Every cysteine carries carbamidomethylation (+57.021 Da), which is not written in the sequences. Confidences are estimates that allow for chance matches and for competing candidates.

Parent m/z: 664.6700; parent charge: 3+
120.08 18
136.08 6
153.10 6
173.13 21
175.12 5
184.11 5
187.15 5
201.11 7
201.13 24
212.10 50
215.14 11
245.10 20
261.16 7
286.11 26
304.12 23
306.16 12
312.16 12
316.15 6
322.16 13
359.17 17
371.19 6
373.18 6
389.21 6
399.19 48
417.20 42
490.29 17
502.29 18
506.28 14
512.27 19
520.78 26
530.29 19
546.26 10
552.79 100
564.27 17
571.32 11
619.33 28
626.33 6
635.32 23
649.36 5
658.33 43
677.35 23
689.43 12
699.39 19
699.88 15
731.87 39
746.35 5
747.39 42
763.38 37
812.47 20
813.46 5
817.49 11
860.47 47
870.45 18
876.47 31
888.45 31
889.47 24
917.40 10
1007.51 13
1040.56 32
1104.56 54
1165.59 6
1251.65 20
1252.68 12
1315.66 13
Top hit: ISDTIFPNPMLQEAIRM[Oxidation]
Confidence: 75%
Close rivals: ISDTIFPNPM[Oxidation]LQEAIRM (15%)
The doubt is over which residue is modified.
Source protein: Baculoviral IAP repeat-containing protein 8 (BIRC8, Q96P09)
Residues: 105-121
Organism: Homo sapiens
Annotated peaks for the leading candidate:
322.16 y2
506.28 y4
635.32 y5
763.38 y6
876.47 y7
1007.51 y8
1104.56 y9
552.79 y9^2+
1315.66 y11
658.33 y11^2+
731.87 y12^2+
201.13 b2
316.15 b3
417.20 b4
530.29 b5
677.35 b6
888.45 b8
571.32 y5-64
699.39 y6-64
746.35 y6-17
812.47 y7-64
1040.56 y9-64
520.78 y9-64^2+
626.33 y11-64^2+
399.19 b4-18
512.27 b5-18
870.45 b8-18
173.13 a2
389.21 a4
502.29 a5
649.36 a6
184.11 int. PN-28
187.15 int. TI-28
212.10 int. PN
215.14 int. TI
261.16 int. IF
286.11 int. SDT-18
304.12 int. SDT
359.17 int. FPN
120.08 imm. F

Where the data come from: The sample was obtained from Homo sapiens. Peptides were fragmented with HCD.